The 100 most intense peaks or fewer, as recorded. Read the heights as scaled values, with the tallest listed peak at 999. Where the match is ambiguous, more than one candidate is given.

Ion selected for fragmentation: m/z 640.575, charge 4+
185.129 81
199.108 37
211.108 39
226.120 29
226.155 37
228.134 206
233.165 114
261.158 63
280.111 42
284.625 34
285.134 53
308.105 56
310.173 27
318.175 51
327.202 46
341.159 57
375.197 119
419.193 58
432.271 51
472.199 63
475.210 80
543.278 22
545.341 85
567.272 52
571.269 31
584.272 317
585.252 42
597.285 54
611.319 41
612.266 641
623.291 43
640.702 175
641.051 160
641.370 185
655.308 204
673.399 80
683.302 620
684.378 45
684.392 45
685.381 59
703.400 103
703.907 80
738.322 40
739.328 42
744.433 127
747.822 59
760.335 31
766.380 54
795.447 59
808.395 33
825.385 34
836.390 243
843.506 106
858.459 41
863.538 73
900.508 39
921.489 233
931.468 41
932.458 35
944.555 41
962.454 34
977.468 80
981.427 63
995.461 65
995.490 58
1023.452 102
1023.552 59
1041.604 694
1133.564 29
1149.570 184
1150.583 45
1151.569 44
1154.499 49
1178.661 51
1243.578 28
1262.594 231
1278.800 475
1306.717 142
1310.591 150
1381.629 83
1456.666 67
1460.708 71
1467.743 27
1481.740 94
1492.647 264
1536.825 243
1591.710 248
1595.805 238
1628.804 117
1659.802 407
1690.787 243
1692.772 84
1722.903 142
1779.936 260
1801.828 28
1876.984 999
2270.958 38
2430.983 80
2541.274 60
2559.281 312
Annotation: 545.341 is y5+ | 673.399 is y6+ +Q | 744.433 is y7+ +A | 843.506 is y8+ +V | 944.555 is y9+ +T | 1041.604 is y10+ +P | 1178.661 is y11+ +H | 1306.717 is y13+ +GA | 703.400 is y14++ +V | 1536.825 is y15+ +M | 1722.903 is y16+ +W | 1779.936 is y17+ +G | 1876.984 is y18+ +P | 475.210 is b4+ | 612.266 is b5+ +H | 683.302 is b6+ +A | 419.193 is b8++ +PG | 1023.452 is b9+ +W | 1154.499 is b10+ +M | 1310.591 is b12+ +VG | 1381.629 is b13+ +A | 1133.564 is b22-H2O++ | 584.272 is a5+ | 655.308 is a6+ | 995.461 is a9+ | 2559.281 is p+ | 199.108 is PT internal | 226.120 is APG internal | 228.134 is VGA internal | 341.159 is PGW internal | 472.199 is PGWM internal | 571.269 is PGWMV internal | 703.907 is y14++ iso1
Rank 1: RC[+57.0215]GTHAPGWMVGAHPTVAQGLVTR (toss-up, 50%) / RC[+57.0215]GTHAPGWMVGAHPTVAQGIVTR (toss-up, 50%)
Neutral mass: 2558.271 Da

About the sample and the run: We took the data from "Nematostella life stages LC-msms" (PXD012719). Sample species: Nematostella vectensis. Digestion was done with trypsin. Data were collected on Q Exactive. Charge deconvolution was applied to those fragments whose charge was readable.